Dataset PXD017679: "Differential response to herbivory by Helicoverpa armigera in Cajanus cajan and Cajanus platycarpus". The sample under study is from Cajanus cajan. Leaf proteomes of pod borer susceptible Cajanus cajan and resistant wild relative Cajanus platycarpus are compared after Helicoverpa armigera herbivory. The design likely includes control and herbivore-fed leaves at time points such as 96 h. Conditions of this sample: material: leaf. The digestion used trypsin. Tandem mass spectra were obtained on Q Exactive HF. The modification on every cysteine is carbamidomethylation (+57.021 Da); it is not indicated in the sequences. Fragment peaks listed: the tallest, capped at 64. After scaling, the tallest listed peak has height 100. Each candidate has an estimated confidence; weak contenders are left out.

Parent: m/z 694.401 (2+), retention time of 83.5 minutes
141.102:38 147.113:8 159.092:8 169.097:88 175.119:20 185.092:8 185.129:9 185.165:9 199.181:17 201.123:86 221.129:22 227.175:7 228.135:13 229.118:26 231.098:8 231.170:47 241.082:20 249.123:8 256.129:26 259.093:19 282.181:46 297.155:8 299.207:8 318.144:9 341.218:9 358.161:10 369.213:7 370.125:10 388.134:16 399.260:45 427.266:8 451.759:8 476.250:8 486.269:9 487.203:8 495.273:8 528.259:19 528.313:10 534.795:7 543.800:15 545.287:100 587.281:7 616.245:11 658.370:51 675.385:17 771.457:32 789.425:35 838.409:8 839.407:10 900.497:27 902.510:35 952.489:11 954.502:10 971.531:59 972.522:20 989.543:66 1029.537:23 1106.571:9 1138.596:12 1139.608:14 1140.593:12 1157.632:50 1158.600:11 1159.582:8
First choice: KAVQTFNLSPALV [99%]
Modifications: none | Elemental formula: C64H106N16O18 | Calculated monoisotopic mass: 1386.7871 Da | Matched intensity: 38% | Taxon: Cajanus cajan
Annotation: 231.170 -> y2 +LV | 399.260 -> y4 +PA | 299.207 -> b3 +KAV | 427.266 -> b4 +Q | 528.313 -> b5 +T | 675.385 -> b6 +F | 789.425 -> b7 +N | 902.510 -> b8 +L | 451.759 -> b8++ | 989.543 -> b9 +S | 495.273 -> b9++ | 543.800 -> b10++ +P | 1157.632 -> b11 +A | 282.181 -> b3-NH3 | 971.531 -> b9-H2O | 972.522 -> b9-NH3 | 486.269 -> b9-H2O++ | 534.795 -> b10-H2O++ | 256.129 -> int(SPA) | 369.213 -> int(LSPA) | 476.250 -> int(VQTF)
Likely also present: DIEEEIIPLCR/2 at m/z 693.85, with 175.119 -> y1 | 229.118 -> b2 | 358.161 -> b3 | 487.203 -> b4 | 545.287 -> y4 | 616.245 -> b5 | 658.370 -> y5 | 771.457 -> y6 | 900.497 -> y7 | 1029.537 -> y8